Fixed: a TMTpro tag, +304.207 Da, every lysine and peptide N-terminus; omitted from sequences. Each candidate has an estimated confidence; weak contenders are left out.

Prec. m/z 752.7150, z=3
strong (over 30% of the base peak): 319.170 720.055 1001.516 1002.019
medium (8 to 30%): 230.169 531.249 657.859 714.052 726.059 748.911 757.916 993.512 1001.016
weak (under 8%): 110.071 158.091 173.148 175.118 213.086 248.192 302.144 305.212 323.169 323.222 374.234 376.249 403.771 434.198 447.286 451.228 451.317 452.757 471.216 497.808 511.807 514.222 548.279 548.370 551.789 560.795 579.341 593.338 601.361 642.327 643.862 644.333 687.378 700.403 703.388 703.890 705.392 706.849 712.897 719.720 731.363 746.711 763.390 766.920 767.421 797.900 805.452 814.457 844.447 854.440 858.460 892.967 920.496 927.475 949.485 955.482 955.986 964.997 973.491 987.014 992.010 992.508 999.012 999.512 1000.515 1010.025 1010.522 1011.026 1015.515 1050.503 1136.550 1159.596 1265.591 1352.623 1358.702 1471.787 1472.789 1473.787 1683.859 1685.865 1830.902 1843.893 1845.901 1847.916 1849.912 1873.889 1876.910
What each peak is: p-H3PO4^3+ 720.055, y3 319.170, y5 531.249, b6-H3PO4^2+ 657.859, b8-H3PO4^2+ 757.916, y8 844.447, y7 731.363, y10 1136.550, b4-H3PO4^2+ 511.807, y1 175.118, b11-H3PO4^2+ 920.496, y5-NH3 514.222, b8-H2O^2+ 797.900, intact tag 305.212, y12 1352.623, b9-H3PO4^2+ 814.457, y9 973.491, b5-H3PO4^2+ 593.338, p-H2O^3+ 746.711, b6^2+ 706.849, y11 1265.591, y6 644.333, y13^2+ 892.967, b3-H3PO4^2+ 447.286, b2-H3PO4^2+ 403.771, b9-H2O^2+ 854.440, y9-H2O 955.482, y3-NH3 302.144, b5^2+ 642.327, int. PD 213.086, y1-NH3 158.091, b7^2+ 763.390, y4 434.198, b4^2+ 560.795, b2^2+ 452.757, b4-H2O^2+ 551.789
Candidate: S(ph)KSEYELSIPDSGR
Assignment confidence: high, 99%
Calculated mass: 2255.1332 Da | Mass error: -4.4 ppm | Cleavages seen: 12 of 13 | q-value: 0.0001

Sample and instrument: The sample: fraction: 7. The peptides come from proteins digested with trypsin. Precursor fragmentation: HCD.